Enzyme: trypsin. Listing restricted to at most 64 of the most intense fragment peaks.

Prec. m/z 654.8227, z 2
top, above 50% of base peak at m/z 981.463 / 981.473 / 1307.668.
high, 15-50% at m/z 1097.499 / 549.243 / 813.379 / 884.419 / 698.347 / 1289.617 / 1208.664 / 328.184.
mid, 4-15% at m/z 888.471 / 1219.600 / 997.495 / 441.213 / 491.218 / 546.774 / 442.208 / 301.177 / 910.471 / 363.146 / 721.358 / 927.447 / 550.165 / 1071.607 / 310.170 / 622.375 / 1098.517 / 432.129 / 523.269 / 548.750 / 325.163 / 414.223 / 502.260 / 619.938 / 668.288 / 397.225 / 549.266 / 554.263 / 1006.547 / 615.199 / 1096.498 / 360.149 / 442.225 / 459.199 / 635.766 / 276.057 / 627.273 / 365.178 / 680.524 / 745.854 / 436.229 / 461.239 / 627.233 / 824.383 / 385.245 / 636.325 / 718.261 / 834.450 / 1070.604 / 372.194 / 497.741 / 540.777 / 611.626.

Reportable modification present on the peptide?
None.

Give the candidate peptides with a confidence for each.
VLDPADSGLMYK - secure, 99%

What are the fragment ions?
mz,ion
981.47,y_9
813.38,y_7
884.42,y_8
698.35,b_7
328.18,b_3
441.21,y_3
548.75,y_10²⁺
1096.50,y_10

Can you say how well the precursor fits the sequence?
A theoretical m/z of 654.8288 puts the error at -9.4 ppm.

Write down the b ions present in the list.
b3 and b7.